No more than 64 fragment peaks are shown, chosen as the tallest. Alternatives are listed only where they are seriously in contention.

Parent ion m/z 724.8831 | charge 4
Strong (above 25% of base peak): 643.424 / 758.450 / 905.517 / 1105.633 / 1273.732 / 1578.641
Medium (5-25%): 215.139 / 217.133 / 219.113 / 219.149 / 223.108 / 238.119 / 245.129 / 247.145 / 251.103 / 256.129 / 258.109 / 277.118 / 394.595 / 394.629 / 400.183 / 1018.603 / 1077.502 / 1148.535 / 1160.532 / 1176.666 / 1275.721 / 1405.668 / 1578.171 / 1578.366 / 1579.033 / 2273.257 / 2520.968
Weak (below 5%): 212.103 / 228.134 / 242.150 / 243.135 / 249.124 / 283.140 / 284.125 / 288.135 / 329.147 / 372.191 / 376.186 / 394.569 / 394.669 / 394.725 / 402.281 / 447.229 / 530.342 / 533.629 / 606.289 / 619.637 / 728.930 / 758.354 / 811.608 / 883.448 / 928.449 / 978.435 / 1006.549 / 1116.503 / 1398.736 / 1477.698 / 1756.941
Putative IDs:
#1 FASYLEQHYGVTINPASLFDIQVKR | 0.90
Precursor error: +3.9 ppm
Matched intensity: 60%
Backbone bonds with an ion: 10 of 24
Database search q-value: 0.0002
Source protein: Alpha-1,4 glucan phosphorylase (A0A3Q0KNL7)
Protein positions: 541-565
Species: Schistosoma mansoni
Residues the ladder does not order: F1-A2, S3-N14, V23-R25
Ions assigned:
212.103	int. NP
215.139	int. TI
219.113	b2
223.108	int. SY-CO
228.134	int. IN
238.119	int. PAS-H2O
242.150	int. IQ
243.135	int. LE
251.103	int. SY
256.129	int. PAS
258.109	int. EQ
283.140	int. NPA
288.135	b3-H2O
376.186	int. LFD
402.281	y3
530.342	y4
643.424	y5
758.450	y6
905.517	y7
1018.603	y8
1105.633	y9
1176.666	y10
1273.732	y11

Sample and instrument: Organism of origin: Schistosoma mansoni. Digestion was done with trypsin.